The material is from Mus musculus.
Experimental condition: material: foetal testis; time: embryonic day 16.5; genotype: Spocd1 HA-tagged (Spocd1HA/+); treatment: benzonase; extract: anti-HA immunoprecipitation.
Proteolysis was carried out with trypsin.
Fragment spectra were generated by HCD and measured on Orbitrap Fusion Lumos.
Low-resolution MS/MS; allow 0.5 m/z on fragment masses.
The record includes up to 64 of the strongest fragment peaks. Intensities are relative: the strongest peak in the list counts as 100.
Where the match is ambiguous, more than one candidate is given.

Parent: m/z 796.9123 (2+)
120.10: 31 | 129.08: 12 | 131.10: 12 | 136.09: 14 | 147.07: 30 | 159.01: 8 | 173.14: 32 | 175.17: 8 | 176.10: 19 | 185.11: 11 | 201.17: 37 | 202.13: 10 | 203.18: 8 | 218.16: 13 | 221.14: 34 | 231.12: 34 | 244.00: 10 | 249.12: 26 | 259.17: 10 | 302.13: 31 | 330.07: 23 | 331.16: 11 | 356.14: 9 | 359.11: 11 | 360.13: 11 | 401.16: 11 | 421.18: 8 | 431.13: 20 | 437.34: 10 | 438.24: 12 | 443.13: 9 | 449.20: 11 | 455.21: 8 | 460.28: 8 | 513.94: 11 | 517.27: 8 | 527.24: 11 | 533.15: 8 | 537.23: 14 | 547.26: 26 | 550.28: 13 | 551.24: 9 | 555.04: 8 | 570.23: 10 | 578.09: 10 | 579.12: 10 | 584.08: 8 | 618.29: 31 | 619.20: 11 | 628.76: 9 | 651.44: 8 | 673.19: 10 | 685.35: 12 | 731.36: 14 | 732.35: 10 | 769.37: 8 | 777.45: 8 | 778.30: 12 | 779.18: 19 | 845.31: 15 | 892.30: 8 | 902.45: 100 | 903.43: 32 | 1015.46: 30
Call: FTAEELGNIASELAK [99%]
Mods: none | Molecular formula: C70H113N17O25 | Matched intensity: 50% | Bonds covered: 11 of 14 | Protein: IQ motif containing GTPase activating protein 3 (Iqgap3, F8VQ29) | Position in protein: 167-181 | Neutral mass: 1591.810 Da | Order not fixed by the main ion series: F1-T2, A3-E4, G7-N8
Annotated peaks: 129.08 is y1-H2O | 147.07 is y1 | 218.16 is y2 | 221.14 is a2 | 231.12 is b2-H2O | 249.12 is b2 | 302.13 is b3-H2O | 331.16 is y3 | 421.18 is a4 | 431.13 is b4-H2O | 449.20 is b4 | 460.28 is y4 | 547.26 is y5 | 550.28 is a5 | 578.09 is b5 | 618.29 is y6 | 619.20 is y6 13C | 731.36 is y7 | 845.31 is b8-NH3 or y8 | 902.45 is y9 | 903.43 is y9 13C | 1015.46 is y10